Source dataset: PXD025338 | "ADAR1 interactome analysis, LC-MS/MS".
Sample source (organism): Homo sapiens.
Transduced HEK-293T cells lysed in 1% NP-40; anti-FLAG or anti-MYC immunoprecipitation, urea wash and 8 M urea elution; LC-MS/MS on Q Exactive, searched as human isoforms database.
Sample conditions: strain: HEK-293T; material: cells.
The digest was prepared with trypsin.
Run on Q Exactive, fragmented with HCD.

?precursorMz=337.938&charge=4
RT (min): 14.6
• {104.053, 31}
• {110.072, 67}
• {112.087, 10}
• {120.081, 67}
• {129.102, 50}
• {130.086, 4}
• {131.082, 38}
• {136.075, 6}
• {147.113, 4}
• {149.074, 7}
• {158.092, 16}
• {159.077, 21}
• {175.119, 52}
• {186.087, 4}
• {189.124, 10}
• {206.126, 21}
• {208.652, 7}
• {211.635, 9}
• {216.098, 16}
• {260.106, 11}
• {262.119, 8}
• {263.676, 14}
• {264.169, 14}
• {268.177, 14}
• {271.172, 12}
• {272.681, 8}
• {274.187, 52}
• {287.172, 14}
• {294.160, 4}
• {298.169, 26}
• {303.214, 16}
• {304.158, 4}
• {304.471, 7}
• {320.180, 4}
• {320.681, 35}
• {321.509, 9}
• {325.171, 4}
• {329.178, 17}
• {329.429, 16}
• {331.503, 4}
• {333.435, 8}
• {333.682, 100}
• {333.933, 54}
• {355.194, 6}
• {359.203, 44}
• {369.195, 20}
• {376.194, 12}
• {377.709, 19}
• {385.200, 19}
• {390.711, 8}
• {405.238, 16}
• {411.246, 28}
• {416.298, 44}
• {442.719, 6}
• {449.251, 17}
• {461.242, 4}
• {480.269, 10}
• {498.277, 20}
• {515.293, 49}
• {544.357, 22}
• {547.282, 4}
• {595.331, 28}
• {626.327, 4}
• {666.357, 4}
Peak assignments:
y_1 +R 175.119
y_2 +V 274.187
y_3 +H 411.246
y_3++ 206.126
y_4 +S 498.277
y_5 +P 595.331
y_5++ 298.169
y_7++ +NA 390.711
b_3++ +KRH 211.635
b_6++ +FNA 377.709
y_1-NH3 158.092
y_4-H2O 480.269
y_6-NH3++ 325.171
b_2-NH3 268.177
b_3-NH3 405.238
b_6-NH3++ 369.195
b_8-NH3++ 461.242
prec-H2O++++ 333.435
internal-NA 186.087
internal-FN 262.119
Imm-H 110.072
Imm-R-NH3 112.087
Imm-F 120.081
Candidates, best first:
1. KRHFNAPSHVR (prob. 0.99)
Monoisotopic mass: 1347.7272 Da
Intensity explained: 40%
Protein match: Ribosomal protein uL24-like (RPL26L1, Q9UNX3)
Residues: 16-26
Taxon: Homo sapiens
Precursor neutral mass: 1347.723 Da